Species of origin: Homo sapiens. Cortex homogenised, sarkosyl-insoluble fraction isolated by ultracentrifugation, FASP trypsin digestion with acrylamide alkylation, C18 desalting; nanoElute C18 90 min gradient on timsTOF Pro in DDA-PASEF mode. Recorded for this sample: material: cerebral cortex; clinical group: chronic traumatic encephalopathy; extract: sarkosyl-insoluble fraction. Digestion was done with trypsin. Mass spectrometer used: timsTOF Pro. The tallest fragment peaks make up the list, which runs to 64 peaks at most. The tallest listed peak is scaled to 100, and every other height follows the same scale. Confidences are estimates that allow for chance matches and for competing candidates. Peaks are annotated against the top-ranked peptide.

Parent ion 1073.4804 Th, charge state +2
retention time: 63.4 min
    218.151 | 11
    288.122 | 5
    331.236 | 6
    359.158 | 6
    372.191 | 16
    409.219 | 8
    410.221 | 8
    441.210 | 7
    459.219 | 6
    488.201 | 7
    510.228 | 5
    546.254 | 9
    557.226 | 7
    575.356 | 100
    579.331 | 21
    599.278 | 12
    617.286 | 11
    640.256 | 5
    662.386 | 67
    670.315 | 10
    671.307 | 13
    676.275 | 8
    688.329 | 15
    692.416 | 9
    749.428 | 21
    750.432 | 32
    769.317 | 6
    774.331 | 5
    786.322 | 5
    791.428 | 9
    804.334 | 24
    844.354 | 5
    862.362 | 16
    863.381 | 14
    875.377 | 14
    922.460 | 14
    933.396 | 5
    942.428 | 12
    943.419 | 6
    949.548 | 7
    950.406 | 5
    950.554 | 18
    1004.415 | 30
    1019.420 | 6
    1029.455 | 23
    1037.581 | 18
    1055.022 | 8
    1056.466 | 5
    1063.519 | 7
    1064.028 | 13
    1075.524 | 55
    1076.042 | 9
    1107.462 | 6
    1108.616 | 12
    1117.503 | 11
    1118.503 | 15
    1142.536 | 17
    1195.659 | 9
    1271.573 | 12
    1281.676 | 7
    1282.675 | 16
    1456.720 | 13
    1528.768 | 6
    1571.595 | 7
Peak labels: y2 (218.15) | y3 (331.24) | b4 (359.16) | b5 (488.20) | b6-H2O (557.23) | y5 (575.36) | y6 (662.39) | b7 (676.28) | b8-H2O (786.32) | y7 (791.43) | b8 (804.33) | b9 (875.38) | y8 (942.43) | y17-NH3(2+) (950.41) | b10 (1004.42) | y9 (1029.46) | b11 (1117.50) | b11 M+1 (1118.50) | y10 (1142.54) | y11 (1271.57) | b15 (1571.60)
Call: ATGEESTQAEISC[Trioxidation]ESPFLAK
ID confidence: 90%
PTMs: trioxidation on C13
Theoretical neutral mass: 2144.9420 Da
Error: +2.0 ppm
Intensity explained: 44%
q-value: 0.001
From protein: Microtubule-associated protein 2 (MAP2, P11137)
Protein positions: 774-793
Species: Homo sapiens
Observed mass: 2144.946 Da